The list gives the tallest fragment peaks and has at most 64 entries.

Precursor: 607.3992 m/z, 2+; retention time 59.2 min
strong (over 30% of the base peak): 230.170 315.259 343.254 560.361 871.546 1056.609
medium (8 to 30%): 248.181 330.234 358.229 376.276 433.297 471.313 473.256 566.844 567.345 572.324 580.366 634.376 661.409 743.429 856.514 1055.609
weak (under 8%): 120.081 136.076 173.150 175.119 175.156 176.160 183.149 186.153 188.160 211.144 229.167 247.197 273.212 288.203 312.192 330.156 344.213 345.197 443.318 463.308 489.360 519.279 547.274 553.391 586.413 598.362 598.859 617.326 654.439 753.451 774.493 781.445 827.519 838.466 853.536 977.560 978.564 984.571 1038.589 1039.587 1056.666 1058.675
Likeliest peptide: [TMT6plex]-IPLTPSK[TMT6plex]
How sure: 0.99
Modifications: a TMT 6/10/11-plex tag on the N-terminus and a TMT 6/10/11-plex tag on K7
Theoretical neutral mass: 1212.7848 Da
Backbone bonds with an ion: 6 of 6
Protein: LD07342p (mip130, Q9W542)
Residues: 184-190
Protein's organism: Drosophila melanogaster
Neutral mass: 1212.784 Da
Annotation:
230.170: cleaved tag
871.546: y6
560.361: y3
343.254: b1
315.259: a1
376.276: y1
661.409: y4
654.439: b4
312.192: PLT internal
463.308: y2
774.493: y5
553.391: b3
853.536: y6-18

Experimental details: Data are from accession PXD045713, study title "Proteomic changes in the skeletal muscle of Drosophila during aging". The sample material stems from Drosophila melanogaster. Conditions of this sample: run type: fraction series; strain: w1118; material: thorax (skeletal muscle), male; mixed conditions: age 1 week and 8 weeks; fraction: 11. Enzyme used for proteolysis: trypsin. Spectra were acquired by HCD fragmentation; the instrument was Orbitrap Fusion.